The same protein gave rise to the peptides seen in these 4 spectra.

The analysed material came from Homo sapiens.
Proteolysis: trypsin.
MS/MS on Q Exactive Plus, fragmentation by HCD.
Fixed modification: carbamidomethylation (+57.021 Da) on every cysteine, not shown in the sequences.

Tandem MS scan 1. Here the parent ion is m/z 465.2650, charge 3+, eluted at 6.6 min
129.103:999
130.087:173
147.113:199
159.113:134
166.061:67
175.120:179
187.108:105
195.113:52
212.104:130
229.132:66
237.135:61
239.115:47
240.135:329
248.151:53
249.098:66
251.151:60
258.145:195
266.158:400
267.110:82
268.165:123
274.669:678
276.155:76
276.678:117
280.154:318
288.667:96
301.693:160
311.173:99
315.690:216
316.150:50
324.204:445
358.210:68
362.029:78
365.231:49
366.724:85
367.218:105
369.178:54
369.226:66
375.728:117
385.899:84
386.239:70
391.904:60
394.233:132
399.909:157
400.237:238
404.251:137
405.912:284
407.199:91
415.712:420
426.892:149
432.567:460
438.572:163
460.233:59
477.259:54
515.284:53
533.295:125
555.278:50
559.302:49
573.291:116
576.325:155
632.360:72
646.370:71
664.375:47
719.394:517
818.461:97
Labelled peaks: 147.11 y1 +K, 276.16 y2 +E, 404.25 y3 +K, 533.30 y4 +E, 632.36 y5 +V, 719.39 y6 +S, 818.46 y7 +V, 266.16 b2 +HK, 477.26 b4 +PN, 576.33 b5 +V, 288.67 b5(2+), 129.10 y1-H2O, 130.09 y1-NH3, 258.15 y2-H2O, 386.24 y3-H2O, 515.28 y4-H2O, 248.15 b2-H2O, 460.23 b4-NH3, 559.30 b5-NH3, 280.15 b5-NH3(2+), 311.17 internal PNV, 316.15 internal SVE
First choice: HKPNVVSVEKEK (0.99)

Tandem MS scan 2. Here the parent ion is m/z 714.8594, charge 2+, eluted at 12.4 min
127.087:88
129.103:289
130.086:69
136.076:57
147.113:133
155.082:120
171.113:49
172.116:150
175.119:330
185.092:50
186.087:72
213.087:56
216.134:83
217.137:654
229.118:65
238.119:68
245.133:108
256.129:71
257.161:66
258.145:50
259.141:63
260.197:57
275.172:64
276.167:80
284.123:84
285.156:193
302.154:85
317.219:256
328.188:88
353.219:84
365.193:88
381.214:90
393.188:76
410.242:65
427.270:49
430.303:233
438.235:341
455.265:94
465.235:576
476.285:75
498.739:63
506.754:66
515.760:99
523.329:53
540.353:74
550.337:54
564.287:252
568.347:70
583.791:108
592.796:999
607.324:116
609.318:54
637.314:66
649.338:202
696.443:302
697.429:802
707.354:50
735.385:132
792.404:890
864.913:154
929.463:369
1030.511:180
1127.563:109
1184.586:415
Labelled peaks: 175.12 y1 +R, 276.17 y2 +T, 476.29 y4 +TV, 607.32 y5 +M, 735.39 y6 +Q, 792.40 y7 +G, 929.46 y8 +H, 465.24 y8(2+), 1030.51 y9 +T, 515.76 y9(2+), 1127.56 y10 +P, 564.29 y10(2+), 1184.59 y11 +G, 592.80 y11(2+), 649.34 y12(2+) +I, 245.13 b2 +MI, 302.15 b3 +G, 637.31 b6 +PTH, 259.14 y2-NH3, 506.75 y9-H2O(2+), 583.79 y11-H2O(2+), 217.14 a2, 609.32 a6, 127.09 internal GP-CO, 155.08 internal GP, 171.11 internal IG, 186.09 internal GQ, 238.12 internal GPT-H2O, 256.13 internal GPT, 393.19 internal GPTH
First choice: MIGPTHGQMTVTR (0.99)

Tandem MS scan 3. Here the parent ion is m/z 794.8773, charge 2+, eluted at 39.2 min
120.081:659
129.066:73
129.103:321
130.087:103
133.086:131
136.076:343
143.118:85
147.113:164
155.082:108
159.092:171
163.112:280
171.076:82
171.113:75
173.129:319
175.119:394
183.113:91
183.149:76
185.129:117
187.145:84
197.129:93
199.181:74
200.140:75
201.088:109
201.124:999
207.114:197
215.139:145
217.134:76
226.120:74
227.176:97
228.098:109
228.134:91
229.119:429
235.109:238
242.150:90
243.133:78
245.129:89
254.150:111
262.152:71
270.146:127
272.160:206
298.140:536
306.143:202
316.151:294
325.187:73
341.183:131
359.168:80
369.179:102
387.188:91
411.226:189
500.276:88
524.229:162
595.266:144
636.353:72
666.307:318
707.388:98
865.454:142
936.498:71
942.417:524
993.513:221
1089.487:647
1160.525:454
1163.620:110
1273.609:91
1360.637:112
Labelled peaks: 175.12 y1 +R, 524.23 y4 +SMM, 595.27 y5 +A, 666.31 y6 +A, 942.42 y8 +FE, 1089.49 y9 +F, 1160.53 y10 +A, 1273.61 y11 +L, 1360.64 y12 +S, 229.12 b2 +DI, 316.15 b3 +S, 500.28 b5 +LA, 298.14 b3-H2O, 411.23 b4-H2O, 201.12 a2, 185.13 internal LA, 201.09 internal EA, 254.15 internal SLA-H2O, 272.16 internal SLA, 120.08 imm F
First choice: DISLAFFEAASMMR (0.99)

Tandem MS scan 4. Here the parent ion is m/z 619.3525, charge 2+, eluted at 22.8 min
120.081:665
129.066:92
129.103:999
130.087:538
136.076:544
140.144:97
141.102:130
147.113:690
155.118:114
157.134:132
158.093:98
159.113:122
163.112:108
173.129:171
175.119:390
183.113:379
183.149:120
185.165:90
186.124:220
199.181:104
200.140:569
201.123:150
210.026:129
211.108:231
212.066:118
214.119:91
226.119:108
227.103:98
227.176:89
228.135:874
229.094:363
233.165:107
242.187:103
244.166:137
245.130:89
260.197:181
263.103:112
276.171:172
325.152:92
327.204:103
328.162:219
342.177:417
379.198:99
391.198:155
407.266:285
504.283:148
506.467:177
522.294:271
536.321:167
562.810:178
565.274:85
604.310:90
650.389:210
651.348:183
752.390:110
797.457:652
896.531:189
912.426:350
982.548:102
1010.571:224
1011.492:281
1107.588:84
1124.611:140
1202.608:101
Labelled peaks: 147.11 y1 +K, 260.20 y2 +L, 407.27 y3 +F, 522.29 y4 +D, 650.39 y5 +K, 797.46 y6 +F, 896.53 y7 +V, 1010.57 y8 +N, 1124.61 y9 +N, 562.81 y9(2+), 228.14 b2 +IN, 342.18 b3 +N, 129.10 y1-H2O, 130.09 y1-NH3, 242.19 y2-H2O, 504.28 y4-H2O, 1107.59 y9-NH3, 211.11 b2-NH3, 325.15 b3-NH3, 200.14 a2, 186.12 internal NV-CO, 214.12 internal NV, 229.09 internal NN, 263.10 internal DF, 276.17 internal FK, 328.16 internal NNV, 391.20 internal FKD, 120.08 imm F
First choice: INNVFKDFLK (0.99)

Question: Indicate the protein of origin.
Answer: Tyrosine-protein kinase JAK1 (JAK1, P23458).

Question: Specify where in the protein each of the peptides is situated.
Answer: INNVFKDFLK (240-249), HKPNVVSVEKEK (327-338), DISLAFFEAASMMR (630-643), MIGPTHGQMTVTR (1091-1103).

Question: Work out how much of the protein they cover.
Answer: Sequence coverage: 49/1154 residues, 4%.